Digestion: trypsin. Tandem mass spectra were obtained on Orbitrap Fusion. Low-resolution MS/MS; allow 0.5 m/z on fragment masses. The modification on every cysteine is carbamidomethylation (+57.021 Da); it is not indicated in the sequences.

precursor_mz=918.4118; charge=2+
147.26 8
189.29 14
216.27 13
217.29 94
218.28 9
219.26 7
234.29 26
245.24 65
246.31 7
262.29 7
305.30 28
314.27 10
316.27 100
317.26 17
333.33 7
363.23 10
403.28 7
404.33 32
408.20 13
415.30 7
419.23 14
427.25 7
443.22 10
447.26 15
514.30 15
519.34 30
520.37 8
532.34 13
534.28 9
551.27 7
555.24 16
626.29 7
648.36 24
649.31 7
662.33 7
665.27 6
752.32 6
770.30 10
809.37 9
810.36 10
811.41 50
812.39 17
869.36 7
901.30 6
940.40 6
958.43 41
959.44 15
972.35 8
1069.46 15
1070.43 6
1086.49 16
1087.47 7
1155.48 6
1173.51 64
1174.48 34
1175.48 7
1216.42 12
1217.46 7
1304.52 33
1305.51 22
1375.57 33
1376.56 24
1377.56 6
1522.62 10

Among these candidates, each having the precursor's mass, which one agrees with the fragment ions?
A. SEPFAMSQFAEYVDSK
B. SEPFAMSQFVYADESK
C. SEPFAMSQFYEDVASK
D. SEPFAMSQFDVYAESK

C. Matches among the b and y ions: 13 for A, 14 for B, 17 for C and 14 for D.

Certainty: 99%
Peaks accounted for:
  147.26 y1
  234.29 y2
  305.30 y3
  404.33 y4
  519.34 y5
  648.36 y6
  811.41 y7
  958.43 y8
  1086.49 y9
  1173.51 y10
  1304.52 y11
  1375.57 y12
  1522.62 y13
  810.36 y14^2
  217.29 b2
  314.27 b3
  532.34 b5
  216.27 y2-H2O
  940.40 y8-H2O
  1069.46 y9-NH3
  1155.48 y10-H2O
  443.22 b4-H2O
  514.30 b5-H2O
  189.29 a2
  520.37 y5 13C
  649.31 y6 13C
  812.39 y7 13C
  959.44 y8 13C
  1070.43 y9-NH3 13C
  1087.47 y9 13C
  1174.48 y10 13C
  1305.51 y11 13C
  1376.56 y12 13C